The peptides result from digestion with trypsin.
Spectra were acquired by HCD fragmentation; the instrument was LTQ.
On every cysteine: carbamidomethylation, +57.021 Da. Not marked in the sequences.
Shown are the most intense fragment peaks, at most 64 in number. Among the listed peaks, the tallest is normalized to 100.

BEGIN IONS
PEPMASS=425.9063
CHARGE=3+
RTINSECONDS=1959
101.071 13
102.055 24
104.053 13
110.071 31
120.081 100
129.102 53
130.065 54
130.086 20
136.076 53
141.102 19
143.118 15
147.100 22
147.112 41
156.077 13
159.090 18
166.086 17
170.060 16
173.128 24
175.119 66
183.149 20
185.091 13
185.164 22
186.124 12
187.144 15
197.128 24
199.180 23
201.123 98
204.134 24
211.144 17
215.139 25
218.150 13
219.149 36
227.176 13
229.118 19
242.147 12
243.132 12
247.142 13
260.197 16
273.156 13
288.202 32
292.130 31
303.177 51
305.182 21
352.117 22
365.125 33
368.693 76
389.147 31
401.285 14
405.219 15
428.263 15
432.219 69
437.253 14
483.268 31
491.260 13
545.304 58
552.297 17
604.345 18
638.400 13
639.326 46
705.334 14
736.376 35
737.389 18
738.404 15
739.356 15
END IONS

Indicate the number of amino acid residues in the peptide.
A total of 11 residues.

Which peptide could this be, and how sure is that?
1. YQIVAGVIEQR [very strong]

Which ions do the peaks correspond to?
y1 175.119; y2 303.177; y3 432.219; y4 545.304; y4 2+ 273.156; b2 292.130; imm. Q 101.071; imm. E 102.055; imm. Y 136.076

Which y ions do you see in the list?
y1, y2, y3 and y4.

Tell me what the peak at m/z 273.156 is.
What appears at m/z 273.156 is y4 2+, namely the last 4 residues (IEQR), charge 2+.

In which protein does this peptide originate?
Protein RETICULATA-RELATED 4, chloroplastic (RER4, Q94CJ5), residues 331 to 341; number of other genes with the same peptide: 2.